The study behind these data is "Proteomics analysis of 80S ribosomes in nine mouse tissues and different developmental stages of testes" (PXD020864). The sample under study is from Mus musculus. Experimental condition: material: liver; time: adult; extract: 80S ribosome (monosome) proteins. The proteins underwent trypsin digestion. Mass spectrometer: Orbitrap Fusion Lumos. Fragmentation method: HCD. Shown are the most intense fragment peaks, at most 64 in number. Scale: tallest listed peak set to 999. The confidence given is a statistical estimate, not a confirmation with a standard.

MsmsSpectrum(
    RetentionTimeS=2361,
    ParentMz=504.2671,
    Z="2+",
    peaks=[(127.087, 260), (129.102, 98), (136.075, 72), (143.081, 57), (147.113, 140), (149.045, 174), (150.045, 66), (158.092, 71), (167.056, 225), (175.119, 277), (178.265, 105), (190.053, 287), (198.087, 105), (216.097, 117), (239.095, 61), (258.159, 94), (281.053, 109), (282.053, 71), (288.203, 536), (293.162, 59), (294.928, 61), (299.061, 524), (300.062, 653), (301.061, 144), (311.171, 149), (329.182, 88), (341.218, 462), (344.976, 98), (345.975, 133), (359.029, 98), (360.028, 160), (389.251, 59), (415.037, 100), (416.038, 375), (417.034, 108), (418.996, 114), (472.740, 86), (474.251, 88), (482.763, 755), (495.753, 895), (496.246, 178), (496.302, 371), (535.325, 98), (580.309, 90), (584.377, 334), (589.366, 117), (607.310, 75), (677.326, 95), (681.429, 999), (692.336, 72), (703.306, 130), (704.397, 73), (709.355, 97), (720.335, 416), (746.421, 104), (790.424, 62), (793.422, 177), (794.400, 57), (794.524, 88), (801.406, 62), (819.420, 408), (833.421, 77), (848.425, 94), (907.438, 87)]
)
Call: [Carbamyl]-VREYELR
Confidence in the match: 80%
Alternative assignments: something unlisted (20%)
Peak identities:
| m/z | ion |
|---|---|
| 495.75 | precursor-NH3++ |
| 288.20 | y2 |
| 720.34 | b5 |
| 175.12 | y1 |
| 703.31 | b5-NH3 |
| 709.36 | y5 |
| 848.43 | y6-NH3 |
| 580.31 | y4 |
| 833.42 | b6 |
| 692.34 | y5-NH3 |
| 136.08 | Imm-Y |
| 158.09 | y1-NH3 |
| 143.08 | b1 |